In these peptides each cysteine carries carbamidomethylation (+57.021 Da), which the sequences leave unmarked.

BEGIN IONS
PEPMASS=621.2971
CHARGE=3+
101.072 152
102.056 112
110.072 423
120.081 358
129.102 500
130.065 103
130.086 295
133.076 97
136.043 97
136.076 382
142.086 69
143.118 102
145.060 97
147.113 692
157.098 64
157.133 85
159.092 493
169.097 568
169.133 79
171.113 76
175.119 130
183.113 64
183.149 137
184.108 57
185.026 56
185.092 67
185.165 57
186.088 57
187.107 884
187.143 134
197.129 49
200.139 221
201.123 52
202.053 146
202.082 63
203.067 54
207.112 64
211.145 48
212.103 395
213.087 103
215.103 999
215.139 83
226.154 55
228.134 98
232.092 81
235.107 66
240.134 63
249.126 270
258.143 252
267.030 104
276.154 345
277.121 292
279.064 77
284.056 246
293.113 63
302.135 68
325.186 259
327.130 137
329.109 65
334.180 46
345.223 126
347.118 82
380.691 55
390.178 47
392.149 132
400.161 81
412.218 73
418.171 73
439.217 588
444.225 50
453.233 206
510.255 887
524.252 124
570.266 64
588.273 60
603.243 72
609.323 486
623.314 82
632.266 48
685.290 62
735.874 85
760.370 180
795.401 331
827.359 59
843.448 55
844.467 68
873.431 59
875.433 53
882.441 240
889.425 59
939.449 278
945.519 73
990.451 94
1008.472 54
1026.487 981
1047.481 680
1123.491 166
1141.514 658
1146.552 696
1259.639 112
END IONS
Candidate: IM(diox)DPNIVGTEHYDVAR, probability 0.85 or another sequence or form, probability 0.15
Modifications: dioxidation on M2
Calculated monoisotopic mass: 1860.8676 Da
Mass error: +1.0 ppm
Matched intensity: 24%
Bond coverage: 11 of 15
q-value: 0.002
From protein: ATP synthase subunit beta (atp5f1b, A8WGC6)
Protein positions: 396-411
Protein's organism: Danio rerio
Precursor neutral mass: 1860.869 Da
Residues whose order the peaks leave open: I1-M2, P4-N5, Y12-D13, V14-A15
Assignments:
102.06 immonium E
110.07 immonium H
136.08 immonium Y
175.12 y1
240.13 internal VGT-H2O
249.13 a2
258.14 internal VGT
277.12 b2
325.19 internal PNI
327.13 internal DPN
345.22 y3
380.69 y6 2+
392.15 b3
524.25 y9 2+
603.24 b5
623.31 y5
735.87 y13 2+
760.37 y6
889.43 y7
990.45 y8
1047.48 y9
1146.55 y10
1259.64 y11

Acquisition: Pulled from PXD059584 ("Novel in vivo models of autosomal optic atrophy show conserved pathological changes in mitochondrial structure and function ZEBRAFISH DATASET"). The sample was obtained from Danio rerio. Conditions of this sample: material: larval heads. The peptides come from proteins digested with trypsin. The peptides were measured on Q Exactive. Peaks come from MaxQuant's processed lists, in which most multiply charged fragments are given as 1+.